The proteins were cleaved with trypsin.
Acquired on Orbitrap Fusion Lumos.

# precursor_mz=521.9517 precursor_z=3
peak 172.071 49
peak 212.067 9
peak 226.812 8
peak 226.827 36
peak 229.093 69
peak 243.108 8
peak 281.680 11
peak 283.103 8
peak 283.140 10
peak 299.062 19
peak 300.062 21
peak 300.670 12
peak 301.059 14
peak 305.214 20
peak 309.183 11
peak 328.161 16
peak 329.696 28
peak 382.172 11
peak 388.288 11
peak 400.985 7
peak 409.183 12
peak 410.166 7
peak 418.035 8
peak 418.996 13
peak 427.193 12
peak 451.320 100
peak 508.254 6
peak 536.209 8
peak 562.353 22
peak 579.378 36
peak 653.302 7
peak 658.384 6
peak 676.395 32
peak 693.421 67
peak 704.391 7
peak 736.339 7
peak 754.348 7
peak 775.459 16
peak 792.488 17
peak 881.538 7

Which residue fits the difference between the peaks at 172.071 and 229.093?
The gap amounts to 57.022; the matching residue is glycine (G) at residue mass 57.021.

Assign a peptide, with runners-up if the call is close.
NGGVAGNTTVNQK[+304.2071], probability 99%

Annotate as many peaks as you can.
y1 451.320; y2 579.378; y3 693.421; y4 792.488; b2 172.071; b3 229.093; b4 328.161; y2-NH3 562.353; y2-NH3^2 281.680; y3-NH3 676.395; y4-NH3 775.459; b3-NH3 212.067; b5-NH3 382.172; b8-H2O 653.302; b9-H2O 754.348; int(NQ) 243.108; tag ion 305.214

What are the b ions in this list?
b2, b3 and b4.

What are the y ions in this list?
y1, y2, y3 and y4.